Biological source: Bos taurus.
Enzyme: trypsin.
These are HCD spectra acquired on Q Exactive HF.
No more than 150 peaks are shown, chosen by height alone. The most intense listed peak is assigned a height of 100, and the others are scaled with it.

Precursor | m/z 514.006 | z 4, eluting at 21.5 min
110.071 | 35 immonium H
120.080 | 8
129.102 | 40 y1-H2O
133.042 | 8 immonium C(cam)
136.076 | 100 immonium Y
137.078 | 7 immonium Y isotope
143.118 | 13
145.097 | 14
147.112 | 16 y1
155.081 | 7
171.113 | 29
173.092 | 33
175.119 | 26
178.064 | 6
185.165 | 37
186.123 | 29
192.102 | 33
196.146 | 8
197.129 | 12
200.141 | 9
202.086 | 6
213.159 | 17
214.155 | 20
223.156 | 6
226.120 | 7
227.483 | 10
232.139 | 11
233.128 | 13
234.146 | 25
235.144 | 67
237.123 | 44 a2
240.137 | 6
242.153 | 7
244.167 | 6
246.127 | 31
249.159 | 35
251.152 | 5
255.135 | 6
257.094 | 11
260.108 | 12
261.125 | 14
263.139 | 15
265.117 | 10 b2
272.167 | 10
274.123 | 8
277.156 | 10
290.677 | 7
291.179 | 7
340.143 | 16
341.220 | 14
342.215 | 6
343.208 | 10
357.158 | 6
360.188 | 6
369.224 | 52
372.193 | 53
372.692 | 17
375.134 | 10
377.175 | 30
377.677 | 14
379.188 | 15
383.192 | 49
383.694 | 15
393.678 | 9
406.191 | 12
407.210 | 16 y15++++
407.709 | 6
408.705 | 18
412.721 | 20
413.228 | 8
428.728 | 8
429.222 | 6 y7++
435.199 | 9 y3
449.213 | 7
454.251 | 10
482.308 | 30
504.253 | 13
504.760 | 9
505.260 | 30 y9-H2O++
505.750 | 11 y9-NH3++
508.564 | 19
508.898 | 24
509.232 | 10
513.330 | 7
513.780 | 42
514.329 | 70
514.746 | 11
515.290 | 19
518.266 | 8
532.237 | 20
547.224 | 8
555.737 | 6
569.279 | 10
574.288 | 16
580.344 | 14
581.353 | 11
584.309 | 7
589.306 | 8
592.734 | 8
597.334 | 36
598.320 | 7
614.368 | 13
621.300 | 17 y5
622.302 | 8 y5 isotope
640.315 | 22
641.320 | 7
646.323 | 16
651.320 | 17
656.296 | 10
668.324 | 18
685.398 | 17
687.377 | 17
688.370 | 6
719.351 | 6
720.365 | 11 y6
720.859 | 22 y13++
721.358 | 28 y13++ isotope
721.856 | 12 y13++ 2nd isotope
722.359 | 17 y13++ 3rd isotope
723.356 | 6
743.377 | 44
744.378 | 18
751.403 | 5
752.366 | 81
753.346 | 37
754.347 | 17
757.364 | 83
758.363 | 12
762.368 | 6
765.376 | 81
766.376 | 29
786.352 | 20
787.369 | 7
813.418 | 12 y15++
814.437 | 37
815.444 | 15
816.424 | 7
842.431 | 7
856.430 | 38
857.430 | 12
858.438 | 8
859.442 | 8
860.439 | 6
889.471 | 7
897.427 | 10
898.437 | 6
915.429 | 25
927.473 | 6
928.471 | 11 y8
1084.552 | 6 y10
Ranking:
1. YTYGKPMQGVAHVSVC[+57.0215]QK - 0.80
Neutral mass: 2051.995 Da